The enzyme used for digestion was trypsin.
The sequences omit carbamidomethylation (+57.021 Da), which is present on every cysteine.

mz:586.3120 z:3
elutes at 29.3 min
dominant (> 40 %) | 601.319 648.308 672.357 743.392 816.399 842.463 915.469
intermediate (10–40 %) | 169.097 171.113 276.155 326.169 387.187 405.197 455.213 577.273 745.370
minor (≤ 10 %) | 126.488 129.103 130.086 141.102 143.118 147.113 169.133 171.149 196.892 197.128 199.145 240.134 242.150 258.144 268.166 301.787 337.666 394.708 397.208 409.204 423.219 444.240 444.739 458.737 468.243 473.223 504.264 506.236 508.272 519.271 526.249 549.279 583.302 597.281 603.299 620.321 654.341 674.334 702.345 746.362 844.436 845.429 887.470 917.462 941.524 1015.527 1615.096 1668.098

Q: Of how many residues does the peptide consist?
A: 18 residues.

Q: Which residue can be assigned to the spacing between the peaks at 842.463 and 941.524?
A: Delta = 99.061; match: valine (V) (residue mass 99.068).

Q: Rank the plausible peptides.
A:
- APAEHAAPAVVAAPVEEK [very high, 99%]

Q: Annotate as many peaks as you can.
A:
m/z 129.103: y1-H2O
m/z 130.086: y1-NH3
m/z 141.102: a2
m/z 143.118: int AV-CO
m/z 147.113: y1
m/z 169.097: b2
m/z 169.133: int PV-CO
m/z 171.113: int AV
m/z 171.149: int VV-CO
m/z 197.128: int PV
m/z 199.145: int VV
m/z 240.134: b3
m/z 242.150: int VAA
m/z 258.144: y2-H2O
m/z 268.166: int PAV
m/z 276.155: y2
m/z 326.169: int PVE
m/z 387.187: y3-H2O
m/z 397.208: int APVE
m/z 405.197: y3
m/z 455.213: int PVEE
m/z 504.264: y4
m/z 506.236: b5
m/z 549.279: a6
m/z 577.273: b6
m/z 601.319: y5
m/z 648.308: b7
m/z 654.341: y6-H2O
m/z 672.357: y6
m/z 743.392: y7
m/z 816.399: b9
m/z 842.463: y8
m/z 887.470: a10
m/z 915.469: b10
m/z 941.524: y9

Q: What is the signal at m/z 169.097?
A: The ion observed at m/z 169.097 is b2. It represents the first 2 residues (AP), charge 1+.